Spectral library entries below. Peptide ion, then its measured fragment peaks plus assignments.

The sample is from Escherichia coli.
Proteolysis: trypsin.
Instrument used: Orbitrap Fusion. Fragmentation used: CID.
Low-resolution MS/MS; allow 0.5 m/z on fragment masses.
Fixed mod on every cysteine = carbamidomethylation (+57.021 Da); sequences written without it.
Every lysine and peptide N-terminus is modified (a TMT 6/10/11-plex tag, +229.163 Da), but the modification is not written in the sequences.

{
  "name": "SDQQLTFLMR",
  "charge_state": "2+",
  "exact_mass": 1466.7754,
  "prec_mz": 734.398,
  "mass_to_charge": [230.16,289.18,317.21,376.26,432.07,432.54,442.74,451.60,475.21,516.25,546.39,560.27,566.10,617.88,620.41,641.41,644.33,648.36,649.10,657.73,659.44,660.38,661.75,663.35,667.40,672.54,675.37,676.40,684.29,688.26,689.15,689.98,691.68,694.33,699.32,701.70,703.30,705.29,712.33,713.08,713.76,716.59,718.21,719.10,719.99,722.47,723.18,725.51,753.96,771.53,780.46,797.01,801.33,802.25,813.38,819.40,820.72,824.95,838.16,839.22,849.25,853.60,858.18,874.53,884.45,887.62,896.41,902.41,908.39,922.83,925.72,926.35,927.08,991.77,992.61,1018.46,1019.49,1022.07,1031.42,1032.47,1036.52,1037.11,1037.55,1048.52,1049.45,1050.34,1130.15,1133.48,1134.46,1144.66,1151.51,1162.55,1238.52,1292.57,1293.63,1294.73,1309.60,1310.64,1311.75,1312.58],
  "I": [0.082,0.086,0.071,0.120,0.508,0.053,0.108,0.058,0.091,0.084,0.104,0.075,0.089,0.049,0.044,0.049,0.048,0.048,0.060,0.047,0.164,0.063,0.111,0.059,0.107,0.055,0.059,0.060,0.073,0.173,0.124,0.089,0.080,0.075,0.146,0.048,0.071,0.058,0.295,0.189,0.113,0.189,0.100,0.179,0.143,0.108,0.065,0.743,0.107,0.068,0.120,0.564,0.187,0.055,0.135,0.047,0.488,0.046,0.089,0.048,0.046,0.125,0.074,0.062,0.170,0.047,0.046,0.180,0.152,0.057,0.070,0.110,0.089,0.095,0.055,0.111,0.118,0.051,0.093,0.046,0.906,0.075,0.157,0.202,0.314,0.056,0.047,0.062,0.047,0.051,0.172,0.271,0.164,0.076,0.259,0.081,1.000,0.281,0.075,0.047],
  "annotation": ["","a1","b1","","b2","","","","","","","b3","y4","","","","","","","","","","","","y5","","","","","b4","","","","","","","","","","","","","","","","","","precursor-18^2","","","y6","","b5","b5+i","","","","","","","","","","","b6-18","","","b6","y7","","","","","","","y8-18","y8-17","","b7-18","","y8","","","","b7","b7+i","","y9-18","","b8-18","y9","b8","","","b9","b9+i","","","",""]
}
Match probability: 99%

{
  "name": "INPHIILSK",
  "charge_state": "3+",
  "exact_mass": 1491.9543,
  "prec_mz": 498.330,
  "mass_to_charge": [175.01,176.03,199.10,230.02,323.77,332.20,333.08,345.36,346.31,347.31,347.85,348.68,359.38,376.19,377.39,388.68,392.73,402.15,402.87,403.66,404.16,409.08,418.97,429.14,439.58,441.40,441.89,442.73,443.73,445.24,446.21,448.25,449.19,450.96,455.19,457.27,459.28,460.29,462.06,463.35,465.46,466.12,466.67,468.10,473.27,475.22,475.80,476.45,480.17,484.10,486.06,488.79,489.39,490.17,491.25,491.80,492.45,505.89,515.63,516.32,518.82,520.19,550.35,554.37,558.55,559.31,559.86,575.80,576.39,577.50,578.63,579.19,592.29,592.89,612.66,615.26,620.13,621.16,637.36,638.24,668.20,671.34,672.48,688.97,689.49,690.45,691.34,692.38,695.29,752.19,766.34,776.38,802.47,803.55,804.42,819.17,820.39,822.58,837.43,838.52],
  "I": [0.013,0.012,0.014,0.040,0.031,0.454,0.019,0.016,0.851,0.022,0.012,0.012,0.039,0.224,0.046,0.068,0.014,0.128,0.959,0.033,0.014,0.016,0.014,0.012,0.021,0.013,0.023,0.011,0.014,0.045,0.018,0.099,0.023,0.034,0.020,0.084,1.000,0.036,0.024,0.570,0.012,0.023,0.012,0.015,0.018,0.029,0.018,0.025,0.027,0.019,0.043,0.014,0.153,0.013,0.017,0.012,0.073,0.013,0.271,0.120,0.061,0.014,0.120,0.027,0.020,0.085,0.039,0.021,0.448,0.114,0.011,0.028,0.027,0.014,0.015,0.012,0.059,0.022,0.070,0.020,0.052,0.019,0.015,0.025,0.598,0.235,0.208,0.067,0.016,0.013,0.059,0.013,0.135,0.065,0.018,0.019,0.018,0.013,0.397,0.115],
  "annotation": ["","","","","","","","","b4^2","","","","","y1","y1+i","","","y5^2","b5^2","","","","","","","","","","","y2-18","y2-18+i","","","","","b2","b6^2","","","y2","","","","","","","","","","","","","","","","","","","b7^2","","y7^2","","b8-18^2","b3","","b8^2 or y3-17","","y8^2","y3","y3+i","","","","","","","","","","","","","","","y4","y4+i","","","","","","","y5","y5+i","","","","","",""]
}
Match probability: 99%

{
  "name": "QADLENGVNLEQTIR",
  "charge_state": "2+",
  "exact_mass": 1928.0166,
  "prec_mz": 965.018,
  "mass_to_charge": [345.19,358.17,429.06,429.48,479.20,500.25,517.28,544.23,544.90,545.41,642.23,646.20,657.27,759.36,786.34,787.45,803.41,808.42,838.44,856.41,873.41,880.40,883.42,885.94,888.28,895.51,900.43,901.49,906.33,913.35,916.28,917.22,920.32,925.49,929.82,932.17,934.55,939.45,943.00,943.98,947.21,948.07,948.81,949.98,953.02,956.39,957.71,1028.39,1029.59,1030.56,1055.68,1056.56,1057.49,1095.92,1109.70,1112.14,1121.47,1126.48,1142.40,1143.56,1144.35,1144.78,1153.51,1170.53,1171.54,1206.31,1254.48,1266.58,1272.61,1273.83,1283.72,1288.71,1313.44,1330.46,1363.51,1368.07,1368.72,1385.70,1386.70,1387.21,1387.82,1395.60,1396.71,1412.71,1500.66,1501.63,1523.84,1540.71,1554.65,1571.81,1572.72,1584.64,1623.69,1699.84,1735.69,1736.89,1753.88,1754.80,1770.87,1771.96],
  "I": [0.028,0.109,0.034,0.024,0.028,0.032,0.137,0.688,0.046,0.050,0.052,0.058,0.147,0.066,0.301,0.089,0.040,0.038,0.039,0.041,0.149,0.029,0.025,0.026,0.026,0.027,0.148,0.060,0.024,0.065,0.025,0.034,0.034,0.061,0.024,0.222,0.358,0.046,0.141,0.114,0.131,0.106,0.045,0.039,0.058,0.410,0.032,0.032,0.197,0.025,0.024,0.174,0.037,0.041,0.024,0.063,0.036,0.056,0.032,0.329,0.040,0.051,0.043,0.124,0.035,0.025,0.028,0.038,0.172,0.039,0.176,0.025,0.038,0.025,0.033,0.026,0.096,1.000,0.130,0.024,0.031,0.055,0.028,0.291,0.218,0.058,0.044,0.083,0.028,0.247,0.029,0.076,0.035,0.060,0.024,0.042,0.069,0.046,0.372,0.099],
  "annotation": ["","b1","","","","y4-17","y4","b3","","","","y5","b4","y6","b5","b5+i","","","","y7-17","y7","","b6-17","","","","b6","b6+i","","","","","","","","","","b7-18","","","","","","","","precursor-18^2","","","y9","y9+i","","b8","b8+i","","","","","y10-17","","y10","","","b9-17","b9","b9+i","","","b10-17","y11","","b10","","","","","","y12-17","y12","y12+i","","","b11-17","b11-17+i","b11","y13","y13+i","","b12","y14-17","y14","y14+i","","b13-18","","","b14-18","","","",""]
}
Match probability: 99%

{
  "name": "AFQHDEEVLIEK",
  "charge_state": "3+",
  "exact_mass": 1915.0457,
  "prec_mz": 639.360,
  "mass_to_charge": [253.38,314.78,376.07,376.61,377.40,412.77,414.61,415.30,433.58,434.22,479.09,479.86,505.30,506.28,521.02,524.19,529.69,540.03,540.82,543.03,543.67,544.32,546.34,557.75,562.01,570.17,572.71,574.72,577.65,579.79,588.31,593.48,595.34,599.89,605.82,607.74,608.93,615.85,617.85,618.39,618.99,619.51,620.92,622.09,623.28,623.95,625.19,627.87,628.82,630.13,631.33,633.26,650.03,650.78,669.17,683.71,692.73,705.14,706.63,707.28,712.90,713.30,713.95,718.62,721.58,730.28,731.55,732.51,738.01,752.54,757.53,761.32,761.79,766.01,769.70,770.28,771.04,771.93,776.39,784.97,785.64,786.12,789.10,799.54,800.42,829.23,830.58,831.58,842.36,844.72,845.75,850.76,851.66,855.79,857.83,859.45,879.87,901.42,1120.62,1186.66],
  "I": [0.023,0.021,0.123,0.023,0.033,0.028,0.023,0.036,0.026,0.045,0.062,0.045,0.299,0.109,0.044,0.041,0.032,0.029,0.079,0.029,0.190,0.347,0.037,0.035,0.023,0.038,0.024,0.022,0.023,0.123,0.044,1.000,0.022,0.054,0.029,0.027,0.026,0.021,0.046,0.294,0.151,0.097,0.024,0.043,0.024,0.024,0.043,0.129,0.040,0.023,0.028,0.087,0.281,0.052,0.029,0.032,0.028,0.027,0.336,0.044,0.022,0.027,0.040,0.025,0.026,0.023,0.194,0.041,0.042,0.029,0.037,0.032,0.022,0.022,0.034,0.032,0.277,0.023,0.026,0.041,0.064,0.055,0.026,0.067,0.046,0.025,0.050,0.043,0.025,0.036,0.030,0.027,0.022,0.025,0.033,0.030,0.035,0.024,0.021,0.026],
  "annotation": ["","","y1","","","","","","","","","","y2","y2+i","","","","","","","b7^2","","","","","","","","","","","b8^2","","","","","","","","y3","","","","","","","","","","","","precursor-18^3","b9^2","","","","","","b10^2","","","b4","","","","","y4","y4+i","","","","","","","","","b11^2","","","","","","","","","","y5","","","","","","","","","","","","",""]
}
Match probability: 99%

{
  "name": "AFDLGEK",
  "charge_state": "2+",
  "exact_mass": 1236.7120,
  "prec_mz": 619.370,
  "mass_to_charge": [230.16,273.27,295.56,301.13,345.33,376.20,377.18,380.90,420.42,425.85,448.18,453.20,466.34,474.30,476.37,489.67,504.30,505.33,527.17,540.30,547.40,550.75,558.61,561.27,562.21,563.19,564.24,569.24,570.14,574.49,575.38,583.10,583.73,584.38,587.10,588.32,590.17,591.37,596.31,597.20,598.00,601.44,602.36,603.40,604.30,605.22,606.26,607.95,610.22,610.80,611.47,638.43,655.45,663.36,664.38,665.24,674.30,675.36,676.47,677.97,683.77,685.17,691.18,700.26,711.40,733.35,734.34,738.29,739.78,749.27,754.39,761.39,772.73,776.56,778.21,780.38,790.39,801.95,805.09,807.37,834.50,835.45,841.39,849.38,849.93,862.41,873.64,880.38,908.99,937.46,938.45,990.55,1008.52,1009.42,1053.45,1061.55,1062.46,1079.56,1080.25,1080.84],
  "I": [0.158,0.040,0.046,0.096,0.051,0.235,0.047,0.049,0.070,0.036,0.060,0.029,0.032,0.026,0.043,0.033,0.050,0.059,0.050,0.053,0.042,0.044,0.054,0.032,0.183,0.901,0.169,0.067,0.037,0.068,0.029,0.028,0.218,0.033,0.040,0.035,0.104,0.047,0.042,0.032,0.074,0.054,0.044,0.041,0.038,0.053,0.066,0.060,0.183,0.116,0.036,0.031,0.030,0.028,0.031,0.037,0.031,0.946,0.266,0.030,0.030,0.026,0.034,0.043,0.080,0.063,0.035,0.038,0.079,0.026,0.061,0.032,0.086,0.068,0.205,0.032,0.158,0.505,0.045,0.034,0.059,0.066,0.031,0.053,0.042,0.214,0.050,0.085,0.198,0.290,0.041,0.031,0.150,0.028,0.038,0.036,0.080,1.000,0.073,0.114],
  "annotation": ["","","","b1","","y1","y1+i","","","","b2","","","","","","","y2","","","","","","","y3","b3","b3+i","","","","","","","","","","","","","","","","","","","","","","precursor-18^2","","","","","","","","","y4","y4+i","","","","","","","b5","b5+i","","","","","","","","","","y5","","","","","","","","","b6","","","","y6","y6+i","","","","","","","","",""]
}
Match probability: 99%